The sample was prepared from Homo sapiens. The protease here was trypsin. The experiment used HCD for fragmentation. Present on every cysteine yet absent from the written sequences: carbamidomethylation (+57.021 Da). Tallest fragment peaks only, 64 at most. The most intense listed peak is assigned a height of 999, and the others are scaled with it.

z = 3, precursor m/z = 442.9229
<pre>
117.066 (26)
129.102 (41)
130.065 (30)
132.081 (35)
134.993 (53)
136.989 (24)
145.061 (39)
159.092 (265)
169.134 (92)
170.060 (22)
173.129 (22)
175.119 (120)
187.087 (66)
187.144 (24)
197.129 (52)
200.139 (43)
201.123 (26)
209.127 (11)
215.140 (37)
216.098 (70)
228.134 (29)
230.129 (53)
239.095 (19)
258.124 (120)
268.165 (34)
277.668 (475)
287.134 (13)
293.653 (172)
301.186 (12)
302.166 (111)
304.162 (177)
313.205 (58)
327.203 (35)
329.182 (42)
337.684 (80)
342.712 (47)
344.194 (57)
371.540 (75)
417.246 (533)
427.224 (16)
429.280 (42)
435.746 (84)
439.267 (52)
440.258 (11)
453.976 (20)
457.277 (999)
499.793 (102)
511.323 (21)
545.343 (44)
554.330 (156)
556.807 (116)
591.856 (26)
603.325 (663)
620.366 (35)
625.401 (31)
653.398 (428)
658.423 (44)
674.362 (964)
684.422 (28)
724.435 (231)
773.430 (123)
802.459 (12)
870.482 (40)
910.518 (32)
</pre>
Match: KSGALPVAWLER
Est. probability: 0.99
Could also be: none close
Elemental formula: C61H99N17O16; Calculated mass: 1325.7456 Da; Mass error: +1.0 ppm; Protein: GPI-anchor transamidase component GPAA1 (GPAA1, O43292); Position in protein: 83-94; Order taken from the database: K1-A4
Explained peaks:
- 117.066: int(SG-CO)
- 145.061: int(SG)
- 159.092: imm. W
- 169.134: int(PV-CO)
- 175.119: y1
- 197.129: int(PV)
- 209.127: y3^2+
- 216.098: int(SGA)
- 230.129: int(AW-CO)
- 258.124: int(AW)
- 268.165: int(PVA)
- 277.668: b6^2+
- 287.134: y2-NH3
- 293.653: y4-NH3^2+
- 302.166: y4^2+
- 304.162: y2
- 327.203: b7^2+
- 329.182: int(SGAL)
- 337.684: y5^2+
- 344.194: b4
- 417.246: y3
- 429.280: a5
- 435.746: y7^2+
- 439.267: b5-H2O
- 457.277: b5
- 554.330: b6
- 603.325: y4
- 625.401: a7
- 653.398: b7
- 674.362: y5
- 724.435: b8
- 773.430: y6
- 870.482: y7
- 910.518: b9